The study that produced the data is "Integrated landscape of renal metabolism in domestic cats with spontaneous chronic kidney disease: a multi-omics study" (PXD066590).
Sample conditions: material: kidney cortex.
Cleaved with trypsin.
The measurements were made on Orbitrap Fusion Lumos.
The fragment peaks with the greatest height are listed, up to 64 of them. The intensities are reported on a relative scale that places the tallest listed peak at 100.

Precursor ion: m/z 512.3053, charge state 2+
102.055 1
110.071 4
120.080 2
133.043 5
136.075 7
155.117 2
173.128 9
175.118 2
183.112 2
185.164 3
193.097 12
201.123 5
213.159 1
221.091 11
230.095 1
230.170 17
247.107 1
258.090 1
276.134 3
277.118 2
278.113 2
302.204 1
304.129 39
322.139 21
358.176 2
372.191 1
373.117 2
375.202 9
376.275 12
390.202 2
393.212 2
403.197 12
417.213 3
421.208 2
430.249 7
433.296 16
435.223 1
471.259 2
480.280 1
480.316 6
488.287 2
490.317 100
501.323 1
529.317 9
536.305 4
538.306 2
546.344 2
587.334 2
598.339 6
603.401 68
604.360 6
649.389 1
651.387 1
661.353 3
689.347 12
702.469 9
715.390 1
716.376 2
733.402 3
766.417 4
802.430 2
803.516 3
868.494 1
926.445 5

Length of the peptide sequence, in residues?
The peptide is 8 residues long.

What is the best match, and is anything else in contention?
- GYTVLGGK[TMT6plex]: very strong

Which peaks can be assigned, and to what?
[(136.075, "imm Y"), (173.128, "internal-TV-CO"), (183.112, "internal-TV-H2O"), (185.164, "internal-VL-CO"), (193.097, "a2"), (201.123, "internal-TV"), (213.159, "internal-VL"), (221.091, "b2"), (230.170, "tag ion"), (302.204, "y4^2+"), (304.129, "b3-H2O"), (322.139, "b3"), (376.275, "y1"), (393.212, "a4"), (403.197, "b4-H2O"), (421.208, "b4"), (433.296, "y2"), (490.317, "y3"), (603.401, "y4"), (702.469, "y5"), (803.516, "y6")]